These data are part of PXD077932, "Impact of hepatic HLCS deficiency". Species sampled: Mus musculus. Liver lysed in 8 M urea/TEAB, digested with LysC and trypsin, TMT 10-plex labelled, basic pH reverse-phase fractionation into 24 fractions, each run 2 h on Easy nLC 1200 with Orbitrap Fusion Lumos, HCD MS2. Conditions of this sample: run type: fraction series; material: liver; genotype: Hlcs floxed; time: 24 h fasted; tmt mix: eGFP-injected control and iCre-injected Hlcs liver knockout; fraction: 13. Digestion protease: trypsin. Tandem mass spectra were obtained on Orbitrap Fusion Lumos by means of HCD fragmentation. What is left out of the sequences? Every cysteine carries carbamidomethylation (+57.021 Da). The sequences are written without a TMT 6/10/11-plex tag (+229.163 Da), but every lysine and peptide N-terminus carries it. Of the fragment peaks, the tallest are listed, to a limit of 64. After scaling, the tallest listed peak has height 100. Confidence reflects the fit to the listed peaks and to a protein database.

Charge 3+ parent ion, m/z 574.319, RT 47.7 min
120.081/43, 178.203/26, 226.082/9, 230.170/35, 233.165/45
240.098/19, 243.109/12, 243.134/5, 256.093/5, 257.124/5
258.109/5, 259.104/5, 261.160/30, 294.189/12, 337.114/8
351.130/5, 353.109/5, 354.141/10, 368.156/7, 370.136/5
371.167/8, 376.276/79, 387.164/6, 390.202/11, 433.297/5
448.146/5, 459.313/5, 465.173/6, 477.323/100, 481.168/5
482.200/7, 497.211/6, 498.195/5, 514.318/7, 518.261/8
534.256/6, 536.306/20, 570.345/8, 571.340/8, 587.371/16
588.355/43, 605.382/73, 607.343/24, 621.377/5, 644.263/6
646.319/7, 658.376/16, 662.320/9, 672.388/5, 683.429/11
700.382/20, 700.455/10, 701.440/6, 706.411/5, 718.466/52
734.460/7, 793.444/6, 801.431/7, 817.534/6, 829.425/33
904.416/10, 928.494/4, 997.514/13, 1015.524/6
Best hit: NLGGEEVSVACK 90%
Modified residues: only the fixed ones | Chemical formula: C67[13C]8H127N17[15N]2O24S | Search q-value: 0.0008 | From protein: Alpha-2-HS-glycoprotein (Ahsg, P29699) | Position in protein: 237-248 | Protein's organism: Mus musculus | Neutral mass: 1719.935 Da | Specificity: one end was not made by the enzyme
Fragment assignments: 230.170: cleaved tag; 376.276: y1; 514.318: b3; 536.306: y2; 571.340: b4; 607.343: y3; 672.388: a5; 700.382: b5; 706.411: y4; 793.444: y5; 801.431: a6; 829.425: b6; 928.494: b7; 997.514: b8-H2O; 1015.524: b8